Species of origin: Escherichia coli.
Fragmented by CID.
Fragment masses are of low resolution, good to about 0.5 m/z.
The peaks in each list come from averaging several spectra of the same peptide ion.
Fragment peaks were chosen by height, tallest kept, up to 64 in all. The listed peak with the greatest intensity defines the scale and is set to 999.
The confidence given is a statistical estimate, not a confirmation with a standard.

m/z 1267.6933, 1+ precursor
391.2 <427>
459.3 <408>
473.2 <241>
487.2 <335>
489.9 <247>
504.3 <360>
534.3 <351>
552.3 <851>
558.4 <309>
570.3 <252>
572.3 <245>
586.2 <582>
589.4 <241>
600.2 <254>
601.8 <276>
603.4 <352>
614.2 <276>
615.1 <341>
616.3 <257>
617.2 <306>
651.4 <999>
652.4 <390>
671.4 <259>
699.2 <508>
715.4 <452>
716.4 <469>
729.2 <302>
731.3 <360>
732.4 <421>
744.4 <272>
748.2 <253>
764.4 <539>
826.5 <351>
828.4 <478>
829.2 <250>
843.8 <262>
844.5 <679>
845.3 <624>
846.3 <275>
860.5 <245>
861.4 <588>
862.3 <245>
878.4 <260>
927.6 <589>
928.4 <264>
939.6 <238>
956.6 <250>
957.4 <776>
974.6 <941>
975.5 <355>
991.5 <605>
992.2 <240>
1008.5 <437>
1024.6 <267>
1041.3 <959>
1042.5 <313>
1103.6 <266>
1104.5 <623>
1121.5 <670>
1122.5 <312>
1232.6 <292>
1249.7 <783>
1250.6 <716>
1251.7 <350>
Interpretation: LINYLVEEFK
Confidence: almost certain
Modified residues: none; Chemical formula: C61H94N12O17; Explained intensity: 32%; Cleavages seen: 6 of 9; Protein: Chaperone protein DnaK (dnaK, P0A6Y8); Residues: 236-245; Species: Escherichia coli; Order not fixed by the main ion series: L1-N3
Identified fragments:
651.4  y5
974.6  b8
552.3  y4
1249.7  precursor-18
1121.5  b9
927.6  y7
764.4  y6
716.4  b6
652.4  y5 13C
504.3  b4
975.5  b8 13C
1122.5  b9 13C
617.2  b5
1103.6  b9-18
928.4  y7 13C
956.6  b8-18
589.4  a5